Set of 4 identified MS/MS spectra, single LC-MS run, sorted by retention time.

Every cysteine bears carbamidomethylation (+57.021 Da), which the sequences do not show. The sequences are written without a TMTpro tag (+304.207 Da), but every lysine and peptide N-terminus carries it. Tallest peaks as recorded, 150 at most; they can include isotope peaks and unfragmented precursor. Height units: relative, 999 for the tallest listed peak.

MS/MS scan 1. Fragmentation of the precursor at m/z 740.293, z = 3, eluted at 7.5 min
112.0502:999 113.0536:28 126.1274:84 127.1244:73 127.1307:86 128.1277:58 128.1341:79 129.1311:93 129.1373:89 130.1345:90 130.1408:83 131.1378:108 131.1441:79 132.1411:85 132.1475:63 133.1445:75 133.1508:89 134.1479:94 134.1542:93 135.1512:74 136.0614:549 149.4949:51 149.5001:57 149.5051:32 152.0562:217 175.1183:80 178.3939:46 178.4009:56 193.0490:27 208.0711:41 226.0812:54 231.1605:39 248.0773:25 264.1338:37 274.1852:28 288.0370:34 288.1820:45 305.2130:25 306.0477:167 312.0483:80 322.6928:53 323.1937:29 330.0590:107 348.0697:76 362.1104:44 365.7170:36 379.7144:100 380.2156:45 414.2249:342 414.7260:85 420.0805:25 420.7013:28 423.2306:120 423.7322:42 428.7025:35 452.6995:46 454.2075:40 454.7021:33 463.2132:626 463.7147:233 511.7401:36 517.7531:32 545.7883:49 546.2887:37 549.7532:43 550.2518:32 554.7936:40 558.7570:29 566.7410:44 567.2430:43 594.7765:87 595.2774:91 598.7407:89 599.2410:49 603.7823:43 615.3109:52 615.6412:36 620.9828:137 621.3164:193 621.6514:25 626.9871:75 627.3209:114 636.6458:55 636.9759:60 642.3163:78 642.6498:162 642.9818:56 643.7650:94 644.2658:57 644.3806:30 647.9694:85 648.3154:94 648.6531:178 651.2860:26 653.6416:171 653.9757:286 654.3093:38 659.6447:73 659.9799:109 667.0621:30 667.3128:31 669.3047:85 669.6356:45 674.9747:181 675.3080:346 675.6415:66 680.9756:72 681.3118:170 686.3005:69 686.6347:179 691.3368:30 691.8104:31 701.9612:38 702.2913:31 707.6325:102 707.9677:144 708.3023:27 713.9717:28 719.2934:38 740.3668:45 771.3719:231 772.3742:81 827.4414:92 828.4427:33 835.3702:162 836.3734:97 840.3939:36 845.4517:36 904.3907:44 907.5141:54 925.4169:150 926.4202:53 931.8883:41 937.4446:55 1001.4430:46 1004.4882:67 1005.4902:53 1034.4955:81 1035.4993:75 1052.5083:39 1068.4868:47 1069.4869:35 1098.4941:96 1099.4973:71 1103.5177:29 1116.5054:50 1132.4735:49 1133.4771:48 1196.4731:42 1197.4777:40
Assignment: RNS[Phospho]NS[Phospho]PPS[Phospho]PSSM[Oxidation]NQR
Estimated probability: 98%
Not ruled out: none found
Matched intensity: 37%
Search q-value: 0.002
Taxon: Homo sapiens
Precursor neutral mass: 2217.857 Da
Peak annotations: b5-H3PO4++ (463.2132), b5-H3PO4++ iso1 (463.7147), y7-CH4SO (771.3719), y7 (835.3702), b5-H3PO4 (925.4169), parent-H3PO4+++ iso1 (707.9677), tag reporter (131.1378), parent-H3PO4+++ (707.6325), b4-H3PO4++ (379.7144), y7 iso1 (836.3734), y10-H3PO4 (1098.4941), b8-H3PO4++ (643.7650), tag reporter (134.1479), tag reporter (134.1542), tag reporter (129.1311), tag reporter (130.1345), y10++ (598.7407), tag reporter (133.1508), tag reporter (129.1373), tag reporter (127.1307), tag reporter (132.1411), tag reporter (126.1274), tag reporter (130.1408), y7-CH4SO iso1 (772.3742), y1 (175.1183), tag reporter (128.1341), tag reporter (131.1441), tag reporter (133.1445), tag reporter (135.1512), tag reporter (127.1244), y10-H3PO4 iso1 (1099.4973), tag reporter (132.1475), tag reporter (128.1277), b8-H3PO4++ iso1 (644.2658), b5-H3PO4 iso1 (926.4202), b3-H3PO4++ (322.6928), y10++ iso1 (599.2410), y10-CH4SO (1132.4735), y10-CH4SO iso1 (1133.4771), y9-H3PO4 (1001.4430), y8-H3PO4++ (452.6995), b2++ (288.1820), b4-H3PO4++ iso1 (380.2156), y10-CH4SO++ (566.7410), y8-H3PO4 (904.3907), S[Phospho]PP internal (362.1104), y10-H3PO4++ (549.7532), y10-CH4SO++ iso1 (567.2430), y10 (1196.4731), y10 iso1 (1197.4777), b1++ (231.1605), b6-H3PO4++ (511.7401), b4++ (428.7025), y10-H3PO4++ iso1 (550.2518), b3-H3PO4 (644.3806), b3-H3PO4++ iso1 (323.1937), parent-H3PO4+++ iso2 (708.3023), y5 (651.2860), tag ion (305.2130)

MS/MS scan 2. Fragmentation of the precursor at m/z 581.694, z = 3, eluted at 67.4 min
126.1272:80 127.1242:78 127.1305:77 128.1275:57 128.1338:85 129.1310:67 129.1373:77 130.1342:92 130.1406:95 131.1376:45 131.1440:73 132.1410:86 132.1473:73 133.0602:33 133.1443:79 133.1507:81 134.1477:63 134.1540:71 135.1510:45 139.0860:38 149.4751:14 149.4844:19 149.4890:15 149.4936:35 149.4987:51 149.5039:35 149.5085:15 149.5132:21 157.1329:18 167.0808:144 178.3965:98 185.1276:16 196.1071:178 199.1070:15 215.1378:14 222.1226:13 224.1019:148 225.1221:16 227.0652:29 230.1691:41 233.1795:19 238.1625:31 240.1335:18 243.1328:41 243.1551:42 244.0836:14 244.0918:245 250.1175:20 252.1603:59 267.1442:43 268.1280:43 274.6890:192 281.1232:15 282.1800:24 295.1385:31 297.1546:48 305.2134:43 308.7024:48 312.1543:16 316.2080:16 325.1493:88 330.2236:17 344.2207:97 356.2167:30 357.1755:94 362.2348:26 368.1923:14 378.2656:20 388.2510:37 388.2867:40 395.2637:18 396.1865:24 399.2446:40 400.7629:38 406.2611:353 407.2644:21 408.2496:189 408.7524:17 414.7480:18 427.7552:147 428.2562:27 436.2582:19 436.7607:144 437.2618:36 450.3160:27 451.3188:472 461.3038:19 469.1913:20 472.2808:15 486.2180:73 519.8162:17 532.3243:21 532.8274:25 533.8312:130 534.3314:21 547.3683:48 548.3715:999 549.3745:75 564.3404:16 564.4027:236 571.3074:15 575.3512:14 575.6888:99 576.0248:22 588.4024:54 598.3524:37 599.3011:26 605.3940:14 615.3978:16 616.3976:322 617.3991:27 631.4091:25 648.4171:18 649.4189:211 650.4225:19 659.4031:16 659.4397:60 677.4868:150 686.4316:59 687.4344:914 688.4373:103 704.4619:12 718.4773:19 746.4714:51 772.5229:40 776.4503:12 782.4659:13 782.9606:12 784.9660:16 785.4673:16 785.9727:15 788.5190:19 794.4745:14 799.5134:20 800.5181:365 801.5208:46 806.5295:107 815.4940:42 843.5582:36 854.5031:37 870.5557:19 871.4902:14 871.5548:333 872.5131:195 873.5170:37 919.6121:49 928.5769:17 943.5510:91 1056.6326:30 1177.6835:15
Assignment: TPLALAGS[Dehydrated]PTPK
Estimated probability: 90%
Not ruled out: none found
Matched intensity: 72%
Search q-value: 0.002
Taxon: Homo sapiens
Precursor neutral mass: 1742.060 Da
Peak annotations: y2 (548.3715), b4 (687.4344), y1 (451.3188), b5 (800.5181), b1 (406.2611), b6 (871.5548), b3 (616.3976), y3 (649.4189), y6 (872.5131), y2++ (274.6890), y5++ (408.2496), GS[Dehydrated]P internal (224.1019), y6-H2O++ (427.7552), S[Dehydrated]P internal (167.0808), y6++ (436.7607), b4 iso1 (688.4373), parent-H2O+++ (575.6888), tag reporter (130.1406), tag reporter (130.1342), y7 (943.5510), GS[Dehydrated]PT internal (325.1493), tag reporter (132.1410), tag reporter (128.1338), tag reporter (133.1507), tag reporter (126.1272), tag reporter (133.1443), tag reporter (127.1242), tag reporter (129.1373), tag reporter (127.1305), y2 iso1 (549.3745), tag reporter (131.1440), tag reporter (132.1473), tag reporter (134.1540), tag reporter (129.1310), tag reporter (134.1477), a4 (659.4397), tag reporter (128.1275), a3 (588.4024), y4 (746.4714), b5 iso1 (801.5208), tag reporter (131.1376), tag reporter (135.1510), S[Dehydrated]PT internal (268.1280), tag ion (305.2134), y5 (815.4940), y5-H2O++ (399.2446), a5 (772.5229), S[Dehydrated]P-CO internal (139.0860), y6 iso1 (873.5170), y6-H2O (854.5031), y6++ iso1 (437.2618), a6 (843.5582), AGS[Dehydrated]P internal (295.1385), y8 (1056.6326), y6-H2O++ iso1 (428.2562), b3 iso1 (617.3991), y3-H2O (631.4091), PLA internal (282.1800), parent-H2O+++ iso1 (576.0248), b1 iso1 (407.2644), a1 (378.2656), S[Dehydrated]PT-H2O internal (250.1175), y3 iso1 (650.4225), PLAL internal (395.2637), LA-CO internal (157.1329), y8-H2O++ (519.8162), y5++ iso1 (408.7524), b7 (928.5769), y3-H2O++ (316.2080), LA internal (185.1276), y9++ (564.3404), y7++ (472.2808), PT internal (199.1070), b10-H2O (1177.6835)

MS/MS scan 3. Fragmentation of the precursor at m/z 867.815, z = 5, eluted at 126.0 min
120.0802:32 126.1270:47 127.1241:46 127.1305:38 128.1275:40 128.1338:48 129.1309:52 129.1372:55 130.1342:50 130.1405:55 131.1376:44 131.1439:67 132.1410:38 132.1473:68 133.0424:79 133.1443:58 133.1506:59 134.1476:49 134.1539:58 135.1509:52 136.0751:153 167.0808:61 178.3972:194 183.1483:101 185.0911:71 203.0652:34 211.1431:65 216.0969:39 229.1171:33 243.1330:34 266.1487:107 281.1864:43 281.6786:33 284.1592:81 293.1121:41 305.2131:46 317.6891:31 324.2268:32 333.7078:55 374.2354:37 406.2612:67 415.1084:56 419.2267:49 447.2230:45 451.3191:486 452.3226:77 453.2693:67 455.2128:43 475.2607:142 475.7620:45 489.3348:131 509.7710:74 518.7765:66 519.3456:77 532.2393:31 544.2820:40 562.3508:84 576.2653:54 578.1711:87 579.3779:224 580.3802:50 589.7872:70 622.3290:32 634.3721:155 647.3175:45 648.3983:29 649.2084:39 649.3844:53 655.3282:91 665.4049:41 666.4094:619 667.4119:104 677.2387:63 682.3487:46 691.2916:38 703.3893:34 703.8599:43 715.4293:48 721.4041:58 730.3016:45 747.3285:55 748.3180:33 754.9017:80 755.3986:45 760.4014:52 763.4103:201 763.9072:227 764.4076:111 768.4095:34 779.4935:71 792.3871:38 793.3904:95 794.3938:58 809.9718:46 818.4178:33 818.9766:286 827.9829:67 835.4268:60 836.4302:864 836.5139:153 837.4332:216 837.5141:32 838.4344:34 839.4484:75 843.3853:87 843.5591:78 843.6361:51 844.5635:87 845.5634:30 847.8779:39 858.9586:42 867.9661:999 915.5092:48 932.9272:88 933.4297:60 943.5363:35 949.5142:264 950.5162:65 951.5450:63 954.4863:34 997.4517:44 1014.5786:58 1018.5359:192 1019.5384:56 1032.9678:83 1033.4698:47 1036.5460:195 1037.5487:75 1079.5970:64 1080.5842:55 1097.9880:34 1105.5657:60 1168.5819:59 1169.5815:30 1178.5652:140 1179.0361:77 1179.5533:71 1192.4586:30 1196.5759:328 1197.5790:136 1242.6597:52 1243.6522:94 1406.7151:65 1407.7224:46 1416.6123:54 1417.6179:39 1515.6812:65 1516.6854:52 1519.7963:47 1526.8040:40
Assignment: TLDSDISCPLLES[Phospho]DLAYSDDDVPSVYEN[Deamidated]GLSQK
Estimated probability: 85%
Not ruled out: none of these, 15%
Matched intensity: 61%
Taxon: Homo sapiens
Precursor neutral mass: 4334.039 Da
Peak annotations: b5 (836.4302), y3 (666.4094), y1 (451.3191), b8 (1196.5759), b6 (949.5142), y11++ (763.9072), y2 (579.3779), b5 iso1 (837.4332), b7 (1036.5460), b7-H2O (1018.5359), b3 (634.3721), imm(Y) (136.0751), y5 (836.5139), b8-H2O (1178.5652), b8 iso1 (1197.5790), y11++ iso1 (764.4076), VPS-H2O internal (266.1487), y3 iso1 (667.4119), PL-CO internal (183.1483), y8 (1243.6522), y2-NH3 (562.3508), VPS internal (284.1592), y11-H2O++ (754.9017), imm(C(cam)) (133.0424), y1 iso1 (452.3226), b2 (519.3456), b7 iso1 (1037.5487), PS internal (185.0911), y4 (779.4935), tag reporter (132.1473), b1 (406.2612), tag reporter (131.1439), PLLE internal (453.2693), b6 iso1 (950.5162), b10 (1406.7151), PL internal (211.1431), y6 (951.5450), PS-H2O internal (167.0808), tag reporter (133.1506), a8 (1168.5819), b4 (721.4041), tag reporter (134.1539), tag reporter (133.1443), b7-H2O iso1 (1019.5384), y7 (1080.5842), y3++ (333.7078), tag reporter (130.1405), tag reporter (129.1372), PSVYE internal (576.2653), y3-NH3 (649.3844), tag reporter (135.1509), tag reporter (129.1309), tag reporter (130.1342), y2 iso1 (580.3802), tag reporter (134.1476), tag reporter (128.1338), b11 (1519.7963), tag reporter (126.1270), tag ion (305.2131), tag reporter (127.1241), b10 iso1 (1407.7224), PSVY internal (447.2230), y11-H2O++ iso1 (755.3986), tag reporter (131.1376), YE internal (293.1121), tag reporter (128.1275), y11 (1526.8040), SQ internal (216.0969), tag reporter (132.1410), tag reporter (127.1305), PSVYEN[Deamidated] internal (691.2916), LE internal (243.1330), b5 iso2 (838.4344), DS internal (203.0652), b4-H2O (703.3893), LD internal (229.1171), y2-NH3++ (281.6786), b5-H2O (818.4178), y8++ (622.3290), y5 iso1 (837.5141), PLL internal (324.2268), a8 iso1 (1169.5815), y3-H2O (648.3983)

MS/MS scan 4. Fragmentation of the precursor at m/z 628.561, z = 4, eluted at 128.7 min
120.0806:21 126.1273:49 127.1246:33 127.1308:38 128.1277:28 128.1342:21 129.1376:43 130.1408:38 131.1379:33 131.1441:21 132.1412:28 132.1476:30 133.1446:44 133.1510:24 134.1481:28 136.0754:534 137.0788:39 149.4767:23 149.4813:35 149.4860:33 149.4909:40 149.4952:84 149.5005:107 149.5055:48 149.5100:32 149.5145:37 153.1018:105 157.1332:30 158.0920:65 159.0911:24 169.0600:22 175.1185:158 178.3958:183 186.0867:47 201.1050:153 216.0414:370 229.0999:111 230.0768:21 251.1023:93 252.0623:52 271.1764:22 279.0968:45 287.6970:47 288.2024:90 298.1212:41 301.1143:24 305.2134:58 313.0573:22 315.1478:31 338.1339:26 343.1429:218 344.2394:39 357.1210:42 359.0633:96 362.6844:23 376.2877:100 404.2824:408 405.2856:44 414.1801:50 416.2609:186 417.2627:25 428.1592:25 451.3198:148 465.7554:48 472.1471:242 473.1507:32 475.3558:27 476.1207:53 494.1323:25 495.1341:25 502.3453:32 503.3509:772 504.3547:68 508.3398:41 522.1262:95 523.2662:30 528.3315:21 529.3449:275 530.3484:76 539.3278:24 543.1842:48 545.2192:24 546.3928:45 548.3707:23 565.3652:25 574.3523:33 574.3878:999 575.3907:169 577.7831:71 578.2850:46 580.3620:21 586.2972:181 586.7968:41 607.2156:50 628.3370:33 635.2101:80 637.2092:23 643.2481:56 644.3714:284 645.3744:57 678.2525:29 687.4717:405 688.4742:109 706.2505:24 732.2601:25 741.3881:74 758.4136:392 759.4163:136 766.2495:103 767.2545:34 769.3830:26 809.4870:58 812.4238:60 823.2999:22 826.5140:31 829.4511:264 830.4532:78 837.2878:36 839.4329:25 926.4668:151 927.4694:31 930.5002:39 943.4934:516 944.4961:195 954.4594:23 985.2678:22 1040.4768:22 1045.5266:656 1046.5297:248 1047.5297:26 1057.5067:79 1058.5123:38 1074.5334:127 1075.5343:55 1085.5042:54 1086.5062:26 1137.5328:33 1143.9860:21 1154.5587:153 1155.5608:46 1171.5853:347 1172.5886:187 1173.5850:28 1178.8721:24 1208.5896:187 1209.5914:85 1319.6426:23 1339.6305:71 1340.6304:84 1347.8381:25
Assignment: VVALY[Phospho]DYMPMNANDLQLR via the M+1 peak
Estimated probability: 99%
Not ruled out: none found
Matched intensity: 83%
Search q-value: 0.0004
Taxon: Homo sapiens
Precursor neutral mass: 2510.215 Da (M+1 peak)
Peak annotations: b3 (574.3878), b2 (503.3509), b6 (1045.5266), imm(Y) (136.0754), y8 (943.4934), b1 (404.2824), b4 (687.4717), y6 (758.4136), imm(Y(ph)) (216.0414), y10 (1171.5853), y5 (644.3714), y4 (529.3449), y7 (829.4511), b6 iso1 (1046.5297), LY[Phospho]D internal (472.1471), PMN internal (343.1429), y8 iso1 (944.4961), y10 iso1 (1172.5886), b7 (1208.5896), y3 (416.2609), y10++ (586.2972), b3 iso1 (575.3907), y1 (175.1185), y10-NH3 (1154.5587), MP-CO internal (201.1050), y8-NH3 (926.4668), y6 iso1 (759.4163), y9 (1074.5334), MP internal (229.0999), b4 iso1 (688.4742), a1 (376.2877), Y[Phospho]D internal (359.0633), Y[Phospho]DY internal (522.1262), DY-CO internal (251.1023), y2 (288.2024), b7 iso1 (1209.5914), b8 iso1 (1340.6304), LY[Phospho]DY internal (635.2101), y9-NH3 (1057.5067), y7 iso1 (830.4532), y4 iso1 (530.3484), y6-NH3 (741.3881), b8 (1339.6305), y10-NH3++ (577.7831), b2 iso1 (504.3547), y1-NH3 (158.0920), y7-NH3 (812.4238), tag ion (305.2134), y5 iso1 (645.3744), PMNAND internal (643.2481), y9 iso1 (1075.5343), PMNA internal (414.1801), tag reporter (126.1273), ALY[Phospho]D internal (543.1842), NA internal (186.0867), y10-NH3++ iso1 (578.2850), y10-NH3 iso1 (1155.5608), DY internal (279.0968), a3 (546.3928), tag reporter (133.1446), b1 iso1 (405.2856), tag reporter (129.1376), LY[Phospho] internal (357.1210), y10++ iso1 (586.7968), b5 (930.5002), imm(Y) iso1 (137.0788), tag reporter (130.1408), y9-NH3 iso1 (1058.5123), tag reporter (127.1308), tag reporter (127.1246), tag reporter (131.1379), LY[Phospho]D internal iso1 (473.1507), y8-NH3 iso1 (927.4694), tag reporter (132.1476), tag reporter (128.1277), y10 iso2 (1173.5850), tag reporter (134.1481), tag reporter (132.1412), a2 (475.3558), b6 iso2 (1047.5297), y3 iso1 (417.2627), ALY[Phospho] internal (428.1592), AND internal (301.1143), tag reporter (133.1510), y2-NH3 (271.1764), tag reporter (128.1342), tag reporter (131.1441), ND internal (230.0768)

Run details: The sample originates from Homo sapiens. Conditions of this sample: extract: phosphopeptide enrichment (Fe-NTA). The peptides result from digestion with trypsin. Tandem mass spectra were obtained on Orbitrap Fusion Lumos by means of HCD fragmentation.